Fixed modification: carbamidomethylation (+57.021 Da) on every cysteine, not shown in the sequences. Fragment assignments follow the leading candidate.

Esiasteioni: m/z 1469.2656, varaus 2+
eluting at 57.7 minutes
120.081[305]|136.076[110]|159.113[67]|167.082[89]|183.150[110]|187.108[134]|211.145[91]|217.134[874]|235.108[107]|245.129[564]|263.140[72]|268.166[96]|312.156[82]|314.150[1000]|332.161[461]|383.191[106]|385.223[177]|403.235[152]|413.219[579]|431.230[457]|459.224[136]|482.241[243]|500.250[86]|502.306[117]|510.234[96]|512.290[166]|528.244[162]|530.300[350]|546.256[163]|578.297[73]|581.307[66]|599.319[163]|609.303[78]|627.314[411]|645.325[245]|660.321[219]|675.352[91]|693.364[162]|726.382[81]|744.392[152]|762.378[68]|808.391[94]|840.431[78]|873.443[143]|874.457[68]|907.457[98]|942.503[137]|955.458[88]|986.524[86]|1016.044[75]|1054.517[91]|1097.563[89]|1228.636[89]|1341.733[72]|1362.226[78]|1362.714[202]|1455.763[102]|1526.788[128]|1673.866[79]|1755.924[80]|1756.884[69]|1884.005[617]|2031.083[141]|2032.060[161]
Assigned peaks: y6 = 660.321 | y8 +GR = 873.443 | y9 +L = 986.524 | y11 +NQ = 1228.636 | y12 +L = 1341.733 | y13 +N = 1455.763 | y14 +A = 1526.788 | y15 +F = 1673.866 | y17 +PL = 1884.005 | y17²⁺ = 942.503 | y18 +F = 2031.083 | y18²⁺ = 1016.044 | y19²⁺ +Y = 1097.563 | y24²⁺ = 1362.226 | b3 +DVP = 312.156 | b4 +F = 459.224 | b5 +S = 546.256 | b6 +V = 645.325 | b7 +V = 744.392 | b8 +Y = 907.457 | b9 +F = 1054.517 | b5-H2O = 528.244 | b6-H2O = 627.314 | b7-H2O = 726.382 | a2 = 187.108 | a4 = 431.230 | int(PFS-H2O) = 314.150 | int(PFS) = 332.161 | int(PFSVV) = 530.300 | int(PFSVVY) = 693.364 | Imm-F = 120.081 | Imm-Y = 136.076
Candidate: DVPFSVVYFPLFANLNQLGRPASEEK - 99%
Mods: none; Precursor error: +3.2 ppm; Explained intensity: 56%; Cleavages seen: 16 of 25; Protein's organism: Homo sapiens; Order taken from the database: D1-V2, P10-L11, N16-Q17, G19-R20, P21-K26

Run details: Sample origin: Homo sapiens. Protease: trypsin. Which fragmentation method? HCD.